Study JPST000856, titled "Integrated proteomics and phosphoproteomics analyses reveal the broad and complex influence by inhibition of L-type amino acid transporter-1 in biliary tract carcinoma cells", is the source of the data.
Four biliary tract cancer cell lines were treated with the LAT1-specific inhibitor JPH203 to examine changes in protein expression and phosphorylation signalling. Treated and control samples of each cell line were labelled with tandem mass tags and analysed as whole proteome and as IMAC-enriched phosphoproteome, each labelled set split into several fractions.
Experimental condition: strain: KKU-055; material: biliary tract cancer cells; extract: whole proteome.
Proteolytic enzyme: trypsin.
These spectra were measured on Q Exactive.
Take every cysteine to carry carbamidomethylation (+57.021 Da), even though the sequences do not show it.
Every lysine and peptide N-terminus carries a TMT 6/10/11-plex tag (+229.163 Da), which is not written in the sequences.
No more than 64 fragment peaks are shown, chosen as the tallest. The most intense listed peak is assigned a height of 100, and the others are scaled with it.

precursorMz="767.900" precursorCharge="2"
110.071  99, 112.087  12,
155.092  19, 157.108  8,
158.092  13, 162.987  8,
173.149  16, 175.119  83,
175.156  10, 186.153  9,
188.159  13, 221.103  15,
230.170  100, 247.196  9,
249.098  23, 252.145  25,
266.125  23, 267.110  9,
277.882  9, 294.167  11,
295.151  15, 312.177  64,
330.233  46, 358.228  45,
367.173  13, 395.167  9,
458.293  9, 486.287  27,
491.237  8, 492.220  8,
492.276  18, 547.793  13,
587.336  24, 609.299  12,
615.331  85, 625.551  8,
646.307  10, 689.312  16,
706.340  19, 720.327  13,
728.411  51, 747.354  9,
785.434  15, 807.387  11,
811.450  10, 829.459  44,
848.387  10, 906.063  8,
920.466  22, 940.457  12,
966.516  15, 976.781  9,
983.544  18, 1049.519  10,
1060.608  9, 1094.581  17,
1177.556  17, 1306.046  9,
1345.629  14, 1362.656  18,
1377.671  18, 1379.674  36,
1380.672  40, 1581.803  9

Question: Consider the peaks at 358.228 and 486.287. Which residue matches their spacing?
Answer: Subtraction gives 128.059, which matches the residue mass of glutamine (Q) (128.059).

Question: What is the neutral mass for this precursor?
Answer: The value is 1533.785 Da, the product of (m/z − 1.00728) and 2.

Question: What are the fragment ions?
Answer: y1+ +R 175.12; y2+ +H 312.18; y5+ +HQE 706.34; y6+ +T 807.39; y7+ +L 920.47; y8+ +E 1049.52; y9+ +Q 1177.56; b1+ +Q 358.23; b2+ +Q 486.29; b3+ +E 615.33; b4+ +L 728.41; b5+ +T 829.46; b6+ +H 966.52; b7+ +Q 1094.58; b7++ 547.79; y1-H2O+ 157.11; y1-NH3+ 158.09; y2-H2O+ 294.17; y2-NH3+ 295.15; y5-NH3+ 689.31; b5-H2O+ 811.45; a1+ 330.23; a2+ 458.29; a3+ 587.34; int. EH-H2O 249.10; int. HQ 266.13; int. EH 267.11; int. THQ 367.17; int. HQE 395.17; immonium H 110.07; immonium R-NH3 112.09; tag ion 230.17

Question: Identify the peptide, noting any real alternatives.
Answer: QQELTHQEHR
Probability correct: 99%

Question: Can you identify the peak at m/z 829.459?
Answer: mz=829.459; ion=b5+; description=the first 5 residues (QQELT), charge 1+

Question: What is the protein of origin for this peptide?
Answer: Vinculin (VCL, P18206), residues 179 to 188.

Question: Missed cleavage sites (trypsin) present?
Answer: No, none.